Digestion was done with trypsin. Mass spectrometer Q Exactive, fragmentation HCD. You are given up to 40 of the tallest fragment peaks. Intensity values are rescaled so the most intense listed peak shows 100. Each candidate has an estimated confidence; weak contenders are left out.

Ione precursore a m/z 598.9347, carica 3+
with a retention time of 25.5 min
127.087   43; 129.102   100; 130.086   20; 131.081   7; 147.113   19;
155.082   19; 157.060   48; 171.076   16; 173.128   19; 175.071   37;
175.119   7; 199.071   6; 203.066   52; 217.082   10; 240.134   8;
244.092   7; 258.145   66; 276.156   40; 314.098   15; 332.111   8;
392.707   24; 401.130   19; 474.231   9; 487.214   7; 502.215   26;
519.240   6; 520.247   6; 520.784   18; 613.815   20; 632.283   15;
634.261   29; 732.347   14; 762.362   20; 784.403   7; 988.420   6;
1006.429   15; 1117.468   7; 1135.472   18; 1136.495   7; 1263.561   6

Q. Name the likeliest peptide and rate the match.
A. {"SDESIKEEDKDQDEK": "99%"}

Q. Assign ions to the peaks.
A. y1-H2O = 129.102; y1-NH3 = 130.086; y1 = 147.113; a2 = 175.071; internal ES-H2O = 199.071; b2 = 203.066; internal ES = 217.082; internal DQ = 244.092; y2-H2O = 258.145; y2 = 276.156; b3-H2O = 314.098; b3 = 332.111; b4-H2O = 401.130; internal DKDQ = 487.214; y4-NH3 = 502.215; y4 = 519.240; y10 2+ = 632.283; y5 = 634.261; y12 2+ = 732.347; y6 = 762.362; y8-H2O = 988.420; y8 = 1006.429; y9-H2O = 1117.468; y9 = 1135.472; y9 M+1 = 1136.495; y10 = 1263.561

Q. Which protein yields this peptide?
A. DNA (cytosine-5)-methyltransferase 1 (DNMT1, P26358), residues 189 to 203.

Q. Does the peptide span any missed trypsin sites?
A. The count is 2, after K6 and K10.

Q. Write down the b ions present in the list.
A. b2 and b3.

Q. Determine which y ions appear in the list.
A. y1, y2, y4, y5, y6, y8, y9, y10 and y12.